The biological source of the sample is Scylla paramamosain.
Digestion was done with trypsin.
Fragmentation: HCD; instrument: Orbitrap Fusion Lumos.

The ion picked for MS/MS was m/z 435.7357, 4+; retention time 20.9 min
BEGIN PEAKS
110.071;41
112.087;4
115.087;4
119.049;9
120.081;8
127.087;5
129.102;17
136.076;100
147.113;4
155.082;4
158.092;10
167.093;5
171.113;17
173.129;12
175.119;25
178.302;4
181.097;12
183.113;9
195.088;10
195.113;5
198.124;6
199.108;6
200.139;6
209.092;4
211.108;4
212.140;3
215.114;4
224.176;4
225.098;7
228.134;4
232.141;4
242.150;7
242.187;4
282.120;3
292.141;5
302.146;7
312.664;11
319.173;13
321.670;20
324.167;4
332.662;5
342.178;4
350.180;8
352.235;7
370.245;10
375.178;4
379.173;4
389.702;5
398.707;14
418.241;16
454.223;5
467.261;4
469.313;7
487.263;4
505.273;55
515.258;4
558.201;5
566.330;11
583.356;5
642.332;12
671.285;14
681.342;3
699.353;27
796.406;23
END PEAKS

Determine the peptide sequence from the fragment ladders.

The 4+ precursor at m/z 435.7357 corresponds to a neutral mass of 1738.914 Da.

y ladder as read from the C-terminus, with water plus a proton (19.018) as the base:
y1 175.119: +156.101 = R
y2 232.141: +57.022 = G
y3 319.173: +87.032 = S
y4 418.241: +99.068 = V
y5 505.273: +87.032 = S
y6 642.332: +137.059 = H
y7 699.353: +57.021 = G
y8 796.406: +97.053 = P
Intact peptide (MH+) less the final y ion: 943.51 = residues not identified by this step

b-ion ladder, read starting at the N-terminus, from a single proton (1.007):
b2 242.187: +241.180 = perhaps K + L/I (order unknown)
b3 370.245: +128.058 = Q
b4 469.313: +99.068 = V
b5 583.356: +114.043 = N

b 583.356 plus y 796.406 differs from the neutral mass plus two protons by 361.17 = residues not identified by this step

Partial sequence: <gap 241.180>QVN<gap 361.17>PGHSVSGR.

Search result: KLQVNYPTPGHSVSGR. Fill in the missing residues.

KL accounts for the 241.180 gap (calc. 241.179).
YPT accounts for the 361.17 gap (calc. 361.164).
Calculated mass 1738.911 Da; observed 1738.914 Da.

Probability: 99%
Peak annotations: 175.119 (y1) | 232.141 (y2) | 319.173 (y3) | 418.241 (y4) | 505.273 (y5) | 642.332 (y6) | 321.670 (y6^2) | 699.353 (y7) | 350.180 (y7^2) | 796.406 (y8) | 398.707 (y8^2) | 242.187 (b2) | 370.245 (b3) | 469.313 (b4) | 583.356 (b5) | 158.092 (y1-NH3) | 215.114 (y2-NH3) | 302.146 (y3-NH3) | 487.263 (y5-H2O) | 312.664 (y6-H2O^2) | 681.342 (y7-H2O) | 389.702 (y8-H2O^2) | 224.176 (b2-H2O) | 352.235 (b3-H2O) | 566.330 (b5-NH3) | 127.087 (internal PG-CO) | 155.082 (internal PG) | 167.093 (internal GH-CO) | 171.113 (internal PT-CO) | 181.097 (internal PT-H2O) | 195.088 (internal GH) | 199.108 (internal PT) | 200.139 (internal QV-CO) | 225.098 (internal HS) | 228.134 (internal QV) | 242.150 (internal LQ) | 282.120 (internal GHS) | 292.141 (internal PGH) | 324.167 (internal HSV) | 342.178 (internal QVN) | 379.173 (internal PGHS) | 110.071 (imm H) | 112.087 (imm R-NH3) | 136.076 (imm Y)